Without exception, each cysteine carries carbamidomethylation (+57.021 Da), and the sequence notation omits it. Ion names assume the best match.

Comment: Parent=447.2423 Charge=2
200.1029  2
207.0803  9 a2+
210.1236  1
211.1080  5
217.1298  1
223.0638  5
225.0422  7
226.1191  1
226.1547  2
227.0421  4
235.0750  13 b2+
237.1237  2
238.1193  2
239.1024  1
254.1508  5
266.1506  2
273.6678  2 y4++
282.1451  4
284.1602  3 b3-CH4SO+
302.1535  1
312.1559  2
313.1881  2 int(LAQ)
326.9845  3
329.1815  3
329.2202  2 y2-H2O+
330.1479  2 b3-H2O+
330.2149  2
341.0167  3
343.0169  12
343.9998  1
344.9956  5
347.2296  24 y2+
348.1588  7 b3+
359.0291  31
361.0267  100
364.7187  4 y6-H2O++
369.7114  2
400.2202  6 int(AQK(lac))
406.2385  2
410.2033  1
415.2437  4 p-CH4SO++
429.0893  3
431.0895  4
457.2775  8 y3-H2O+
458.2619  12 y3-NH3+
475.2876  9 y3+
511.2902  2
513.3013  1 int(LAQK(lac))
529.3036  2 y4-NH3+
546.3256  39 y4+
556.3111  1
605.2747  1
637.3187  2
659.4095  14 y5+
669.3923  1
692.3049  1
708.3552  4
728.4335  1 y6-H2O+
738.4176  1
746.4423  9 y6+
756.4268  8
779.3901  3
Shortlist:
1. M(ox)SLAQK(lac)K - 0.60
2. M(ox)SLAQKK(lac) - 0.15

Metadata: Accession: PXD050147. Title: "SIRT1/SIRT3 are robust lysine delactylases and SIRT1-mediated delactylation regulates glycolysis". Derived from Homo sapiens. Sample conditions: strain: HepG2; material: cells; health: hepatoblastoma; genotype: SIRT1 knockout; extract: lysine lactylation peptide enrichment (pan anti-Kla). The protease here was trypsin. Data were collected with HCD fragmentation on Q Exactive HF.